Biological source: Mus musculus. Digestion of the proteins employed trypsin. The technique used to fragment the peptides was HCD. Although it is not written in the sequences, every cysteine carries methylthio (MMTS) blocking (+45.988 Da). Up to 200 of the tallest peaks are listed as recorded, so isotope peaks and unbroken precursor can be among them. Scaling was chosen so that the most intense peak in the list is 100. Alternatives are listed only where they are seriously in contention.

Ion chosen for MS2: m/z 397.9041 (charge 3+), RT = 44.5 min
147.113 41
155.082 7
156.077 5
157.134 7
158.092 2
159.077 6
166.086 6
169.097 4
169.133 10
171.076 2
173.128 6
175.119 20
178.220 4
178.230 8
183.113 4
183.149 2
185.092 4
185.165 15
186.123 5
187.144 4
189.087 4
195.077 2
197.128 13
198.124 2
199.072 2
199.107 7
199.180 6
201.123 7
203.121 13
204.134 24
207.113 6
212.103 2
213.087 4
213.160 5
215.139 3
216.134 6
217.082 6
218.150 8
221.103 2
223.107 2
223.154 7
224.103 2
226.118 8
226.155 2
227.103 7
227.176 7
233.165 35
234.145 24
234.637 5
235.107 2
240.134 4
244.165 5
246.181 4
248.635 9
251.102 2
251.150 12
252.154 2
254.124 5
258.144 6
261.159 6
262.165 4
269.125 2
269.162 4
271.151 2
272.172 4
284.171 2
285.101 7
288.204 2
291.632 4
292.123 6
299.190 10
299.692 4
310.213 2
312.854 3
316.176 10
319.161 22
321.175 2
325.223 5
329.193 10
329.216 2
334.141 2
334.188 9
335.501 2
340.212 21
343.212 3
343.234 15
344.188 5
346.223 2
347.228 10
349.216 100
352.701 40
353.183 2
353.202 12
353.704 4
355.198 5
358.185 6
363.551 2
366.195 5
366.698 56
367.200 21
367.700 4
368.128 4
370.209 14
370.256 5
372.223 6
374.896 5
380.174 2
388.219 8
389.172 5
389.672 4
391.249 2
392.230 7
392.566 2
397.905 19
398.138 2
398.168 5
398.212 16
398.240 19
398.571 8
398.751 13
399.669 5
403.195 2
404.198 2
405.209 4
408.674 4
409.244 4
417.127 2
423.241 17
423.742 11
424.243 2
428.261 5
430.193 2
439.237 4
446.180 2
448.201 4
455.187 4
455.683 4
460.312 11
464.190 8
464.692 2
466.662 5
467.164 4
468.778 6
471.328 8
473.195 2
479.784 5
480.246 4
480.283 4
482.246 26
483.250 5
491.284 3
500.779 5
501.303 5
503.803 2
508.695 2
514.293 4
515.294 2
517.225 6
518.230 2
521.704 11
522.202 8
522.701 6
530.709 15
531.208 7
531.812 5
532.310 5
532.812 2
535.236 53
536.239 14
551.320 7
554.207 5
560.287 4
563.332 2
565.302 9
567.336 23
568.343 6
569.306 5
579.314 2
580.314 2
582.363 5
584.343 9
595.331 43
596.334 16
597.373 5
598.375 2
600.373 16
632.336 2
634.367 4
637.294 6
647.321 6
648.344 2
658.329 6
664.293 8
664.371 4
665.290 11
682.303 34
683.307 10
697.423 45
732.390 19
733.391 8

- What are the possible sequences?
  * NRPNLHILSK (confidence 0.99)

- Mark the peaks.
  147.113 is y1, 216.134 is y2-H2O, 234.145 is y2, 254.124 is b2-NH3, 271.151 is b2, 299.190 is y5++, 299.692 is y5++ 13C, 329.216 is y3-H2O, 340.212 is a3, 347.228 is y3, 358.185 is b6-NH3++, 366.698 is b6++, 367.200 is b6++ 13C, 367.700 is b6++ 13C2, 392.230 is prec-NH3+++, 392.566 is prec-NH3+++ 13C, 397.905 is prec+++, 423.241 is b7++, 423.742 is b7++ 13C, 424.243 is b7++ 13C2, 460.312 is y4, 479.784 is b8++, 480.283 is b8++ 13C, 482.246 is b4, 483.250 is b4 13C, 514.293 is b9-H2O++, 567.336 is a5, 568.343 is a5 13C, 595.331 is b5, 596.334 is b5 13C, 597.373 is y5, 598.375 is y5 13C, 732.390 is b6, 733.391 is b6 13C

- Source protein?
  Microprocessor complex subunit DGCR8 (Dgcr8, Q9EQM6), residues 725 to 734 (other genes whose proteins hold it: 1).

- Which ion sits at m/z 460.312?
  m/z 460.312 is y4: the last 4 residues (ILSK), charge 1+.

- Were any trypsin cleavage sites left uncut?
  There are none.